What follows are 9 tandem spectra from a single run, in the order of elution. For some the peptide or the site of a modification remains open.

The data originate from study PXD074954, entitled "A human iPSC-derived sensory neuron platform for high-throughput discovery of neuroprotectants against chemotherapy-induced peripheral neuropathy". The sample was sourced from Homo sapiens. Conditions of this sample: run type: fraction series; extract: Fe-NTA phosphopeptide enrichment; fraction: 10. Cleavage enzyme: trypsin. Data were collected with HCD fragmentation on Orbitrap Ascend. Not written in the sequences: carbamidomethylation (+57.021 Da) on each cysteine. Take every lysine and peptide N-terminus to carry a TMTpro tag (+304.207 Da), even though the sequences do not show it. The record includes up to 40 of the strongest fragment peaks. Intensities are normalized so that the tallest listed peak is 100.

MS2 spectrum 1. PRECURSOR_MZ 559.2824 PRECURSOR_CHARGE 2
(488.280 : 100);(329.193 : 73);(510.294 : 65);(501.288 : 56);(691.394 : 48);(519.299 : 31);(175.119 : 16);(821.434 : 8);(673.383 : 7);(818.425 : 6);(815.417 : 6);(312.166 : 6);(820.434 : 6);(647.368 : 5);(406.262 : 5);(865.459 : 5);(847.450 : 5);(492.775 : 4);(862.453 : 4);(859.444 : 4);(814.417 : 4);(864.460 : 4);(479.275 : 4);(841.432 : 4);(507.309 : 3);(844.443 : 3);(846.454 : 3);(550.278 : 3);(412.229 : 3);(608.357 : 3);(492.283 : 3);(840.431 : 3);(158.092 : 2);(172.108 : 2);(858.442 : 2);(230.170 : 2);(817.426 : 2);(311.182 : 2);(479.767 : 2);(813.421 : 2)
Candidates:
#1 TTTT[+79.9663]PGR (98%)
Marked peaks: 158.092 y1-NH3+, 175.119 y1+, 311.182 y3-H2O+, 312.166 y3-NH3+, 329.193 y3+, 406.262 b1+, 412.229 y4-H3PO4+, 507.309 b2+, 510.294 precursor-H3PO4++, 550.278 precursor-H2O++, 608.357 b3+, 691.394 b4-H3PO4+

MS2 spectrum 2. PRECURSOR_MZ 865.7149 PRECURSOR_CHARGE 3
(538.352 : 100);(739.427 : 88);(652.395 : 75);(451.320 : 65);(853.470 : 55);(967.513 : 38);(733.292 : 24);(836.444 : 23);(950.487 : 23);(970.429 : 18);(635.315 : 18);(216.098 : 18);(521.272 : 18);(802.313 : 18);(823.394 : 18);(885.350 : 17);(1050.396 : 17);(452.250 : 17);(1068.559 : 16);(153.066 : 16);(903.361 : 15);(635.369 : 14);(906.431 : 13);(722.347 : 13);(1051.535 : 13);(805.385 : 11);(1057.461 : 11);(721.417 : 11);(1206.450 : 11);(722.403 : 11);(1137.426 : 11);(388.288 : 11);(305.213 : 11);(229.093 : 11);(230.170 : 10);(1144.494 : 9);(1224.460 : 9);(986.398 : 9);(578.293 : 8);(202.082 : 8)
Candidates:
#1 M[+15.9949]S[+79.9663]GGSTM[+15.9949]SSGGGNTNNSNSK (99%)
Marked peaks: 202.082 int(NS), 216.098 int(NT), 229.093 int(NN), 305.213 tag ion, 451.320 y1+, 452.250 b1+, 521.272 b2-H3PO4+, 538.352 y2+, 578.293 b3-H3PO4+, 635.315 b4-H3PO4+, 635.369 y3-NH3+, 652.395 y3+, 721.417 y4-H2O+, 722.347 b5-H3PO4+, 722.403 y4-NH3+, 733.292 b4+, 739.427 y4+, 802.313 b5-H2O+, 823.394 b6-H3PO4+, 836.444 y5-NH3+, 853.470 y5+, 903.361 b6-H2O+, 950.487 y6-NH3+, 967.513 y6+, 970.429 b7-H3PO4+, 1050.396 b7-H2O+, 1051.535 y7-NH3+, 1057.461 b8-H3PO4+, 1068.559 y7+, 1137.426 b8-H2O+, 1144.494 b9-H3PO4+, 1224.460 b9-H2O+

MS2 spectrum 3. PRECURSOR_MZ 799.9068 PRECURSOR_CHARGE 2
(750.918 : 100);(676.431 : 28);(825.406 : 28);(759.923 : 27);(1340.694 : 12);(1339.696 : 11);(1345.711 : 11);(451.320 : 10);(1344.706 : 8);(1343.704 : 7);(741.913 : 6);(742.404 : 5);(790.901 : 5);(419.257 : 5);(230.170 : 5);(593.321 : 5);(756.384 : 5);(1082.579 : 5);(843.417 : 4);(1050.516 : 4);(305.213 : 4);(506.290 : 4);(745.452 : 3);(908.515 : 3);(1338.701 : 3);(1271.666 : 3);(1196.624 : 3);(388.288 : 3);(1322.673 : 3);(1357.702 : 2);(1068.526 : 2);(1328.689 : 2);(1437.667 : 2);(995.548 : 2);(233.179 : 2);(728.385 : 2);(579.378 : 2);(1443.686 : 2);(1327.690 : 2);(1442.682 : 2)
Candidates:
#1 NSSYS[+79.9663]PQK (99%)
Marked peaks: 305.213 tag ion, 419.257 b1+, 451.320 y1+, 506.290 b2+, 579.378 y2+, 593.321 b3+, 676.431 y3+, 728.385 a4+, 745.452 y4-H3PO4+, 750.918 precursor-H3PO4++, 756.384 b4+, 790.901 precursor-H2O++, 825.406 b5-H3PO4+, 908.515 y5-H3PO4+, 995.548 y6-H3PO4+, 1050.516 b7-H3PO4+, 1082.579 y7-H3PO4+

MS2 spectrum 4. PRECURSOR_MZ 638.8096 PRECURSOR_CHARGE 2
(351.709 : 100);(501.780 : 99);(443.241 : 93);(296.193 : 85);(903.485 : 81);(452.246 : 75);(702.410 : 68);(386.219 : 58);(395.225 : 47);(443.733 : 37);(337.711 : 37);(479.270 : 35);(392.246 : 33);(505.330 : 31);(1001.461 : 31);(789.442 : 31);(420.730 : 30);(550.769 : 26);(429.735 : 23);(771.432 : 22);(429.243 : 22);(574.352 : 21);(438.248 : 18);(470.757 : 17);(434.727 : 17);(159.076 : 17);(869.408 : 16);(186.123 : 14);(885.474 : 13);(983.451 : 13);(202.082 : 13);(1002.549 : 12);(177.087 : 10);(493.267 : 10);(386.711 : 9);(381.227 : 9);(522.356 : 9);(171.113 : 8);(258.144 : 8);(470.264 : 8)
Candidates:
#1 SLS[+79.9663]QSNVAS (99%)
Marked peaks: 159.076 y2-H2O+, 177.087 y2+, 258.144 y3-H2O+, 392.246 b1+, 505.330 b2+, 574.352 b3-H3PO4+, 702.410 b4-H3PO4+, 789.442 b5-H3PO4+, 869.408 b5-H2O+, 903.485 b6-H3PO4+, 983.451 b6-H2O+, 1001.461 b6+, 1002.549 b7-H3PO4+

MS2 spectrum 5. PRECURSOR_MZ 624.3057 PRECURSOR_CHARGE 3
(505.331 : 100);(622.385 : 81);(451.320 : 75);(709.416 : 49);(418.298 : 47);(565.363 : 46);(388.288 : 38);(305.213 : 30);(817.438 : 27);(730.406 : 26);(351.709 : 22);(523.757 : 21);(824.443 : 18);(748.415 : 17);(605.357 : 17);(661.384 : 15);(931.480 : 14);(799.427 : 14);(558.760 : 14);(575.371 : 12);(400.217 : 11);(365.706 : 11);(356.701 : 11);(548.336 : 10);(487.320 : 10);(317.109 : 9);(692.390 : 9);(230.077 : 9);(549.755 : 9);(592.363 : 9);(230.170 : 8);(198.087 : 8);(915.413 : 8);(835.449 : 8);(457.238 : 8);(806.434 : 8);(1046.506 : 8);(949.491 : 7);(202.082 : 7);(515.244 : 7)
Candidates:
#1 LSSS[+79.9663]SSNDSGNK (70%)
#2 LSSSS[+79.9663]SNDSGNK (15%)
#3 LSSSSS[+79.9663]NDSGNK (10%)
The site of the modification is ambiguous.
Marked peaks under the best match: 202.082 int(SN), 230.077 int(ND), 305.213 tag ion, 317.109 int(SND), 418.298 b1+, 451.320 y1+, 487.320 b2-H2O+, 505.331 b2+, 548.336 y2-NH3+, 565.363 y2+, 592.363 b3+, 605.357 y3-NH3+, 622.385 y3+, 661.384 b4-H3PO4+, 692.390 y4-NH3+, 709.416 y4+, 748.415 b5-H3PO4+, 806.434 y5-H2O+, 824.443 y5+, 835.449 b6-H3PO4+, 915.413 b6-H2O+, 949.491 b7-H3PO4+

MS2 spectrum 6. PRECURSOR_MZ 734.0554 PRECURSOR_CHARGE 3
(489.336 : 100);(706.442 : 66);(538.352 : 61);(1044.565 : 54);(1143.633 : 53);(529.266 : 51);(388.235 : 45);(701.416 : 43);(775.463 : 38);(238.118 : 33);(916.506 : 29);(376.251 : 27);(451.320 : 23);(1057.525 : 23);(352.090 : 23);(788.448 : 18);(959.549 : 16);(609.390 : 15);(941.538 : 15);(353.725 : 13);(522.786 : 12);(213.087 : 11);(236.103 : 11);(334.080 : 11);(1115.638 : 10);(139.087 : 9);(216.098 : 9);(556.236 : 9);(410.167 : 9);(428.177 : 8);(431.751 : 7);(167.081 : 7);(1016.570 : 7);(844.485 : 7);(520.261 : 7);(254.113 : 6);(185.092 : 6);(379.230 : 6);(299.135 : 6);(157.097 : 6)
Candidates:
#1 ALPDSQQVPSS[+79.9663]PASK (98%)
Marked peaks: 157.097 int(PS-CO), 167.081 int(PS-H2O), 185.092 int(PS), 213.087 int(PD), 216.098 int(SQ), 334.080 int(PSS[+79.9663]-H2O), 352.090 int(PSS[+79.9663]), 353.725 y4++, 376.251 b1+, 388.235 y5-H3PO4++, 428.177 int(PDSQ), 431.751 y6-H3PO4++, 451.320 y1+, 489.336 b2+, 520.261 y7-H2O++, 529.266 y7++, 538.352 y2+, 556.236 int(PDSQQ), 609.390 y3+, 701.416 b4+, 706.442 y4+, 775.463 y5-H3PO4+, 788.448 b5+, 916.506 b6+, 959.549 y7-H3PO4+, 1016.570 a7+, 1044.565 b7+, 1057.525 y7+, 1115.638 a8+, 1143.633 b8+

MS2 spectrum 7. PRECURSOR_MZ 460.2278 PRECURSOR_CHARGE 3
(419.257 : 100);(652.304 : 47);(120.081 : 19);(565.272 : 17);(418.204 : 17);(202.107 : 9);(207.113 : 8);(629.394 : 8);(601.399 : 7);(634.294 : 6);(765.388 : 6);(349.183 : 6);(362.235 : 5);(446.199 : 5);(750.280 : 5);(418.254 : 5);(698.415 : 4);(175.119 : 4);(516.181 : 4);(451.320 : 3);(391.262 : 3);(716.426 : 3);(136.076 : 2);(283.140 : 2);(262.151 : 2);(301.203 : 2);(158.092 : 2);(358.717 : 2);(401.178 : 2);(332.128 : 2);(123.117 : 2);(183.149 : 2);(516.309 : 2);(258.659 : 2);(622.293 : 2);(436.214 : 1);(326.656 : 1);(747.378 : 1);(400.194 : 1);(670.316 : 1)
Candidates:
#1 GGPISFS[+79.9663]SSR (95%)
Marked peaks: 120.081 F immonium, 158.092 y1-NH3+, 175.119 y1+, 262.151 y2+, 283.140 y5-H3PO4++, 326.656 y6-H3PO4++, 332.128 y5++, 349.183 y3+, 362.235 b1+, 391.262 a2+, 418.204 y4-H3PO4+, 419.257 b2+, 516.181 y4+, 516.309 b3+, 565.272 y5-H3PO4+, 601.399 a4+, 629.394 b4+, 652.304 y6-H3PO4+, 698.415 b5-H2O+, 716.426 b5+, 750.280 y6+, 765.388 y7-H3PO4+

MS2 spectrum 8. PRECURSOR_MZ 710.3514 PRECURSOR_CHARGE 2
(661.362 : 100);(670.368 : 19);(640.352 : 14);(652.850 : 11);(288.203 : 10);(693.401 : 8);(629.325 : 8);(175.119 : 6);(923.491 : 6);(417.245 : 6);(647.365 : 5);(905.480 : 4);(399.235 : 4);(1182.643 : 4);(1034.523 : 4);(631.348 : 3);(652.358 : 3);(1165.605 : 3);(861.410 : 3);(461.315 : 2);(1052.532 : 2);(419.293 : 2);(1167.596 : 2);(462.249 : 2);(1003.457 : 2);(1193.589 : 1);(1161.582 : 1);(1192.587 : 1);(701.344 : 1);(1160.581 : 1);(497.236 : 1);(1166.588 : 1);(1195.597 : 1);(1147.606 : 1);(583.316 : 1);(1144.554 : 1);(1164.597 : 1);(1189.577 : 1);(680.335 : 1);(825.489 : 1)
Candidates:
#1 RYS[+79.9663]PDELR (99%)
Marked peaks: 175.119 y1+, 288.203 y2+, 399.235 y3-H2O+, 417.245 y3+, 461.315 b1+, 629.325 y5+, 661.362 precursor-H3PO4++, 693.401 b3-H3PO4+, 701.344 precursor-H2O++, 861.410 y7-H3PO4+, 905.480 b5-H3PO4+, 1003.457 b5+, 1034.523 b6-H3PO4+, 1147.606 b7-H3PO4+

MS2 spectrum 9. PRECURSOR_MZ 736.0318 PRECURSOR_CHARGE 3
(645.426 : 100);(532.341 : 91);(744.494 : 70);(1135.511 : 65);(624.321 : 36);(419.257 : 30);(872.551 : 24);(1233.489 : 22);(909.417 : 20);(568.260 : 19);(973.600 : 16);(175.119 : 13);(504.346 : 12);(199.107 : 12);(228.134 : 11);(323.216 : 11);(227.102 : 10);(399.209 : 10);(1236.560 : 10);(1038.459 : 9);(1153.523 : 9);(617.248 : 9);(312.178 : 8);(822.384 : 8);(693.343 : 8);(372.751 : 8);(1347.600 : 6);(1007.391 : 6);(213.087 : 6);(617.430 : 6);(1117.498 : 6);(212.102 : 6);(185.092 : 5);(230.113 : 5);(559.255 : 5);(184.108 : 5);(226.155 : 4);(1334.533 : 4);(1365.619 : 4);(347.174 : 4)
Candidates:
#1 NILVQTPESES[+79.9663]PQSHR (99%)
Marked peaks: 175.119 y1+, 199.107 int(TP), 212.102 int(QT-H2O), 227.102 int(PE), 228.134 int(VQ), 230.113 int(QT), 312.178 y2+, 347.174 y6-H3PO4++, 399.209 y3+, 419.257 b1+, 504.346 a2+, 532.341 b2+, 568.260 y10-H3PO4++, 617.248 y10++, 617.430 a3+, 624.321 y5+, 645.426 b3+, 693.343 y6-H3PO4+, 744.494 b4+, 822.384 y7-H3PO4+, 872.551 b5+, 909.417 y8-H3PO4+, 973.600 b6+, 1007.391 y8+, 1038.459 y9-H3PO4+, 1135.511 y10-H3PO4+, 1233.489 y10+, 1236.560 y11-H3PO4+, 1334.533 y11+